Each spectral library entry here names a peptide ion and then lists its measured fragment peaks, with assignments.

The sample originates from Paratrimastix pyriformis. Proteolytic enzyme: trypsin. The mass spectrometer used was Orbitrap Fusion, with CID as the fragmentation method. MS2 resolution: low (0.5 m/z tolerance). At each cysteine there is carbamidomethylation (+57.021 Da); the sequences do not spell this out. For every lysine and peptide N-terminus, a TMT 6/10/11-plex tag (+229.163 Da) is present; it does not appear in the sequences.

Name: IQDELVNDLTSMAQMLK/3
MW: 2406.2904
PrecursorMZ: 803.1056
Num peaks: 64
230.1 3
331.2 2
376.3 27 y1
377.3 4 y1 13C
418.4 2
464.2 2
471.4 2
489.4 29 y2
490.4 10 y2 13C
579.1 5 b8(2+)
620.3 15 y3
621.3 4 y3 13C
630.2 2
635.5 19 b9(2+)
636.5 2
676.9 4 b10-H2O(2+)
686.1 15 b10(2+)
687.1 2
695.4 2
698.2 2
711.8 27
715.2 3 b4
716.1 2
720.2 3
720.9 10
721.9 2
730.0 2
731.7 2
732.7 2
739.7 2
745.8 2
748.4 12 y4
749.4 6 y4 13C
758.7 2
763.2 2
776.9 3
784.5 3
786.3 24 b12-H2O(2+) or b12-NH3(2+)
787.2 2
819.4 11 y5
820.4 5 y5 13C
828.5 5 b5
829.5 3 b5 13C
830.7 20 b13(2+)
831.9 5
877.2 2
885.9 2
894.7 6 b14(2+)
927.6 7 b6
951.4 11 b15-H2O(2+) or b15-NH3(2+)
960.5 100
962.4 2
963.5 2
1016.9 36 b16(2+)
1017.8 8
1038.5 2
1041.5 2 b7
1156.7 2 b8
1157.5 3
1269.9 5 b9
1370.7 5 b10
1371.9 3 b10 13C
1440.9 2
1588.9 2 b12
Certainty: very high, 99%

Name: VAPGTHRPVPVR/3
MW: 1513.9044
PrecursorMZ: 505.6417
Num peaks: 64
175.1 17 y1
176.0 3
230.3 6
301.3 4 a1
329.3 7 b1
354.4 5
362.4 3
371.3 5 y3
373.6 3
382.6 6
387.9 2
396.9 5
400.3 10 b2
401.2 4 b2 13C
414.8 6
422.1 3
428.0 3
431.0 7
435.5 2
453.8 6
466.4 21
472.4 3
473.3 3
474.9 30 b7(2+)
476.1 3
481.5 6
485.3 12
486.1 10
488.3 3
490.2 3
491.3 36
494.2 17
497.1 8
498.0 4
500.0 86 parent-H2O(3+)
501.4 3
549.7 3
550.9 3
554.3 2 b4
558.9 17
564.6 4
567.4 38 y5
568.4 14 y5 13C
569.4 2
571.5 3
573.1 31 b9(2+)
585.3 4
594.0 16 y11(2+)
621.6 7
622.5 4
634.9 3
643.3 5
644.0 6
649.2 4
655.4 8 b5
657.2 41
662.5 7
671.2 100 b11(2+)
672.7 4
679.3 28
680.3 42
681.4 23
706.5 3
793.7 3
Certainty: very high, 99%

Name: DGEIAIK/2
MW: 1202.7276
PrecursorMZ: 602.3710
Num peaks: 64
230.2 28
247.3 3
248.2 6
273.3 9
345.3 41 b1
374.4 3
375.3 3
376.3 82 y1
377.2 3 y1 13C
402.3 10 b2
420.2 3
473.2 3
487.3 3
489.4 49 y2
503.2 12 a3
513.4 3
516.5 4
524.2 9
524.9 3
530.5 6
531.3 93 b3
532.3 7 b3 13C
552.5 4
559.6 5
560.4 74 y3
561.3 3 y3 13C
567.0 3
579.5 4
582.0 3
593.3 52 parent-H2O(2+)
616.4 11 a4
643.6 5
644.3 47 b4
645.3 3 b4 13C
673.4 64 y4
674.6 7 y4 13C
687.5 3
703.6 4
714.5 3
715.3 65 b5
716.3 3 b5 13C
717.3 3
731.3 3
779.3 3
784.4 3
800.5 5 a6
802.4 11 y5
828.5 61 b6
829.6 5 b6 13C
846.5 13
859.5 57 y6
861.0 5
956.5 5
974.6 30
975.4 5
1028.6 4
1029.7 12
1031.5 3
1045.6 18
1046.6 38
1047.6 100
1048.6 56
1049.6 27
1050.4 5
Certainty: very high, 99%